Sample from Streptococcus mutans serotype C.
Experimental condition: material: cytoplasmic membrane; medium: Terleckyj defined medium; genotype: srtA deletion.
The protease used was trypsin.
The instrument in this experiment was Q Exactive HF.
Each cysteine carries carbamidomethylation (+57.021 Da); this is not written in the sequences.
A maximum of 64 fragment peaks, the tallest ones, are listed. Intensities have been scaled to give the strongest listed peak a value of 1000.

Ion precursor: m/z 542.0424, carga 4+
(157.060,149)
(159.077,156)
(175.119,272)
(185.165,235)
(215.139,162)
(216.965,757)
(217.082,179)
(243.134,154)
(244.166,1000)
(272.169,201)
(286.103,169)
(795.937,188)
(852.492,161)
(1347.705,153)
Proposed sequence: ASSSEIEELKDQLLQHLPK
Probability: 60%
Measured neutral mass: 2164.140 Da
Peak assignments: b2+ (159.077); y2+ (244.166); y13++ (795.937); y14++ (852.492)